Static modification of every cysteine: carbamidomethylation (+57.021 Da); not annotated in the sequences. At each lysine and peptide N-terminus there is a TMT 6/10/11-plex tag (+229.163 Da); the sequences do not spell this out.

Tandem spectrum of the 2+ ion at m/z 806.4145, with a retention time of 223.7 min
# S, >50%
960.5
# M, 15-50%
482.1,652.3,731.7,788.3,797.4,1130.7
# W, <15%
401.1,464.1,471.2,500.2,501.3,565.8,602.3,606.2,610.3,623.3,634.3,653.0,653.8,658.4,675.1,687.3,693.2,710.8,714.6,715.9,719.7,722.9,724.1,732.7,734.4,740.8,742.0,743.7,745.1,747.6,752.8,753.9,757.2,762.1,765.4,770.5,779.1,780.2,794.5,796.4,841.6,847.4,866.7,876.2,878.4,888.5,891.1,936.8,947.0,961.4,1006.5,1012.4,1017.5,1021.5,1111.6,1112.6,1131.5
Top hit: NDFQLIGIQDGY (confidence 0.99)
Modifications: only the fixed ones | Theoretical neutral mass: 1610.8143 Da | Error: +0.1 ppm | Explained intensity: 58% | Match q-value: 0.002 | Measured neutral mass: 1610.814 Da | Order not shown by the fragments: N1-F3, Q9-Y12
Fragment annotation: 464.1 -> y4-H2O, 482.1 -> y4, 606.2 -> b3, 634.3 -> y6-H2O, 652.3 -> y6, 734.4 -> b4, 765.4 -> y7, 797.4 -> p-H2O++, 847.4 -> b5, 878.4 -> y8, 960.5 -> b6, 961.4 -> b6 isotope, 1006.5 -> y9, 1017.5 -> b7, 1112.6 -> b8-H2O, 1130.7 -> b8, 1131.5 -> b8 isotope

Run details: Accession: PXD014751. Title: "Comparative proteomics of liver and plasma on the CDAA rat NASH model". Sampled organism(s): Rattus norvegicus. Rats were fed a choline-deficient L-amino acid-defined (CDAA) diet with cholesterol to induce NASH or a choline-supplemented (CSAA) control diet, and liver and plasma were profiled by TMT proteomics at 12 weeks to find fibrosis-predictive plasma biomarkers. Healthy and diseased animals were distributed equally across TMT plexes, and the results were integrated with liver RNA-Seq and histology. Conditions of this sample: strain: Han Wistar (RjHan:WI); time: 12 weeks on diet; diet: CDAA and CSAA animals mixed in one TMT plex. Enzyme: trypsin. Precursors were fragmented using CID; instrument: Orbitrap Fusion Lumos. Fragment m/z values are accurate only to about 0.5.